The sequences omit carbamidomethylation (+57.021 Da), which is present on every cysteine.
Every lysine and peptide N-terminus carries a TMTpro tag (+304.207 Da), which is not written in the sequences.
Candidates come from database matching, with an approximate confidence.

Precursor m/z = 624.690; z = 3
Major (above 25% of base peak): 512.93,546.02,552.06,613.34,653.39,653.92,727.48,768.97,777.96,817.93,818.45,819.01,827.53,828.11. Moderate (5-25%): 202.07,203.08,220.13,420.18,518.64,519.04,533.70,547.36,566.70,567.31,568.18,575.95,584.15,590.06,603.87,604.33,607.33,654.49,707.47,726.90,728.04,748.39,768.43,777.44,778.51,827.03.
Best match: VPVHIDQIVFTVNS - 0.85; else none of these - 0.15
Modifications: only the fixed ones
Calculated monoisotopic mass: 1871.0477 Da
Bond coverage: 6 of 13
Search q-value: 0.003
Precursor neutral mass: 1871.048 Da
Residues the ladder does not order: V1-Q7, N13-S14
Marked peaks:
  202.07 y2-H2O
  220.13 y2
  420.18 y4
  547.36 b7++
  567.31 y5
  603.87 b8++
  653.39 b9++
  726.90 b10++
  768.43 b11-H2O++
  777.44 b11++
  827.03 b12++

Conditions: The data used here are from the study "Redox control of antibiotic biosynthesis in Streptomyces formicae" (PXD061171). This sample is of Streptomyces formicae origin. Sample conditions: material: whole-cell biomass; medium: SFM agar; time: 5 days growth. Proteins were subjected to digestion with trypsin. Fragment spectra were generated by CID and measured on Orbitrap Eclipse. Fragment tolerance: 0.5 m/z.